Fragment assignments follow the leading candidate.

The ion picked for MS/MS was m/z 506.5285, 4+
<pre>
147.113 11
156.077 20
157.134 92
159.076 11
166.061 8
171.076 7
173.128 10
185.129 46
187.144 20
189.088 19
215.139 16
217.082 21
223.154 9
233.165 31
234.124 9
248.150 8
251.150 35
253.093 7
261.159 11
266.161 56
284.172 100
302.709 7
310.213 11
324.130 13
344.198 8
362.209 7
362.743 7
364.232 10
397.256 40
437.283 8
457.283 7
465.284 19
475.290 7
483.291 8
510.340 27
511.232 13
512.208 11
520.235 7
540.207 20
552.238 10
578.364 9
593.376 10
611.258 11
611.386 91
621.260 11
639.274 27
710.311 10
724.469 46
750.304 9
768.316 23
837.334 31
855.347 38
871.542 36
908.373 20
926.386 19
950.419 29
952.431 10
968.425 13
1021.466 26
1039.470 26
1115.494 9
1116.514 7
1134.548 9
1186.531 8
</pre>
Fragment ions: 147.113: y(1); 157.134: a(2); 159.076: internal AS; 185.129: b(2); 187.144: internal LT-CO; 189.088: internal SE-CO; 215.139: internal LT; 217.082: internal SE; 223.154: internal LH-CO; 233.165: internal IF-CO; 251.150: internal LH; 253.093: internal DH; 261.159: internal IF; 266.161: y(2)-H2O; 284.172: y(2); 324.130: internal ADH; 344.198: internal FLT-H2O; 362.209: internal FLT; 362.743: y(6)²⁺; 364.232: internal LLH; 397.256: y(3); 465.284: internal TLLH; 475.290: internal IFLT; 510.340: y(4); 511.232: b(10)-H2O²⁺; 520.235: b(10)²⁺; 593.376: y(5)-H2O; 611.386: y(5); 724.469: y(6); 871.542: y(7); 952.431: b(9); 1021.466: b(10)-H2O; 1039.470: b(10); 1134.548: b(11)-H2O
Best hit: LASEADHVESIFLTLLHK
Probability correct: 0.99
Mods: none; Formula: C92H147N23O28; Mass error: +3.1 ppm; From protein: Ras-related protein Rab-33 (rab-33, Q20365); Protein's organism: Caenorhabditis elegans

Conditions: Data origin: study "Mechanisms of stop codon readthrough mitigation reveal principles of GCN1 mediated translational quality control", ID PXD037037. Species listed for the study: Caenorhabditis elegans and Homo sapiens. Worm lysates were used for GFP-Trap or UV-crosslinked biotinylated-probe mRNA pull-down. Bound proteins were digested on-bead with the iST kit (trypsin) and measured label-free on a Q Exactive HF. Proteins were digested with trypsin. Which instrument and fragmentation? Q Exactive HF and HCD.